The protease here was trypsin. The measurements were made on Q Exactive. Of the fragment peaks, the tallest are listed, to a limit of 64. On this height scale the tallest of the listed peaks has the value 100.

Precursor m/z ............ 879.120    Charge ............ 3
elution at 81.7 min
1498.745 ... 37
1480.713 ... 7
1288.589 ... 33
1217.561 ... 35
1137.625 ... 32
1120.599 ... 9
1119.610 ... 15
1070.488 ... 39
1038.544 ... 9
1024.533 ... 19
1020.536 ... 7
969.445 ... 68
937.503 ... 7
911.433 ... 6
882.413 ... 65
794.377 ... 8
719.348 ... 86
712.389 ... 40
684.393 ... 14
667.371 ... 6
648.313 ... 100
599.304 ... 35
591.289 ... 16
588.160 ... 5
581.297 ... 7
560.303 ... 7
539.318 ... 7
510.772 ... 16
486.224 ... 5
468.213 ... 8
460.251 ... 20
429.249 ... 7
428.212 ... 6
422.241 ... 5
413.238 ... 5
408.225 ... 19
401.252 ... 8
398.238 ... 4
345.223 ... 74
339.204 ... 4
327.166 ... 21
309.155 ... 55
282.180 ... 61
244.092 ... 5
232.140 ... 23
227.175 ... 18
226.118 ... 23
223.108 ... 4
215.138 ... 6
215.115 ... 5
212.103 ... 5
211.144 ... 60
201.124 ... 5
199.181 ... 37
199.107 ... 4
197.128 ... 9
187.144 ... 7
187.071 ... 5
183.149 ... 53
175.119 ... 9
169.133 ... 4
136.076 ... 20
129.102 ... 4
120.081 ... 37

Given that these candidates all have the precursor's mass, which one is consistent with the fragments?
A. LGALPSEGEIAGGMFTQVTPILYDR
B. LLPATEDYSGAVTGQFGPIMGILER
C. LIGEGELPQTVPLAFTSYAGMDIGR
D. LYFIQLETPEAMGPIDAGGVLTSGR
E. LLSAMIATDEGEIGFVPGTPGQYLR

The answer is C. Matching b and y ions: 3 for A, 4 for B, 20 for C, 2 for D and 2 for E.

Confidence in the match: confident, 99%
Assignments:
| m/z | ion |
|---|---|
| 120.081 | imm. F |
| 136.076 | imm. Y |
| 169.133 | int VP-CO |
| 175.119 | y1+ |
| 183.149 | int LP-CO |
| 187.071 | int GE |
| 197.128 | int VP |
| 199.181 | a2+ |
| 201.124 | int TV |
| 211.144 | int LP |
| 215.115 | y2-NH3+ |
| 226.118 | int PQ |
| 227.175 | b2+ |
| 232.140 | y2+ |
| 244.092 | int GEG |
| 282.180 | int PLA |
| 309.155 | int PQT-H2O |
| 327.166 | int PQT |
| 339.204 | int LPQ |
| 345.223 | y3+ |
| 413.238 | b4+ |
| 429.249 | int PLAF |
| 460.251 | y4+ |
| 581.297 | b6-H2O+ |
| 591.289 | y5+ |
| 599.304 | b6+ |
| 648.313 | y6+ |
| 684.393 | a7+ |
| 712.389 | b7+ |
| 719.348 | y7+ |
| 882.413 | y8+ |
| 937.503 | b9+ |
| 969.445 | y9+ |
| 1020.536 | b10-H2O+ |
| 1038.544 | b10+ |
| 1070.488 | y10+ |
| 1119.610 | b11-H2O+ |
| 1120.599 | b11-NH3+ |
| 1137.625 | b11+ |
| 1217.561 | y11+ |
| 1288.589 | y12+ |
| 1480.713 | y14-H2O+ |
| 1498.745 | y14+ |